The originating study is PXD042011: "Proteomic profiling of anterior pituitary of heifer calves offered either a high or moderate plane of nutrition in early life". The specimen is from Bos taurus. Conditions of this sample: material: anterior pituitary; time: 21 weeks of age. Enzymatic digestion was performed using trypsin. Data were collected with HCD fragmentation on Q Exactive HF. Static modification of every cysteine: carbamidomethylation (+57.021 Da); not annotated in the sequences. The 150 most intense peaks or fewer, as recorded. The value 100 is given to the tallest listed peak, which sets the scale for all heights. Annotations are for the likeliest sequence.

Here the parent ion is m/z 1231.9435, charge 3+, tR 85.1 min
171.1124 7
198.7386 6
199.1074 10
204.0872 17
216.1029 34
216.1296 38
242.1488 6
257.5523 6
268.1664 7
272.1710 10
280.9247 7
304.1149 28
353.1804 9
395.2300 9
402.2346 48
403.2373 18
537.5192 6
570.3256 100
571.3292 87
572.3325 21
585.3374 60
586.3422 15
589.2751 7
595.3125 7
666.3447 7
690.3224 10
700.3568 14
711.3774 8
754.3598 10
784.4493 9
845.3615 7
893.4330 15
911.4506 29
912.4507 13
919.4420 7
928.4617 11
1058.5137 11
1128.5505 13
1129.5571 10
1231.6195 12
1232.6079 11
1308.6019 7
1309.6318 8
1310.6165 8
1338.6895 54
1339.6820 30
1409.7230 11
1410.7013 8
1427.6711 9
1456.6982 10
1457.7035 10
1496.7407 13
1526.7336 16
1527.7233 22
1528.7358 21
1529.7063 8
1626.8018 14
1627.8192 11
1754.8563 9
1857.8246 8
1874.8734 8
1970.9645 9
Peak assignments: 585.3374 -> y5, 700.3568 -> y6, 928.4617 -> y8, 1128.5505 -> y10, 1338.6895 -> y12, 1409.7230 -> y13, 1496.7407 -> y14, 595.3125 -> b6, 666.3447 -> b7, 911.4506 -> b10, 1626.8018 -> b17, 893.4330 -> b10-H2O, 268.1664 -> int(PVA), 353.1804 -> int(SAPP), 395.2300 -> int(PTPV), 586.3422 -> y5 M+1, 912.4507 -> b10 M+1, 1129.5571 -> y10 M+1, 1339.6820 -> y12 M+1
Best hit: AEPTPVASSAPPASSLYSSPVNSSAPLAEDIDPELAR (fairly high)
Elemental formula: C160H253N41O59
Theoretical neutral mass: 3692.8057 Da
Precursor error: +0.8 ppm
Intensity explained: 32%
Cleavages seen: 11 of 36
Protein: Hepatocyte growth factor-regulated tyrosine kinase substrate (HGS, Q0V8S0)
Taxon: Bos taurus
Neutral mass: 3692.809 Da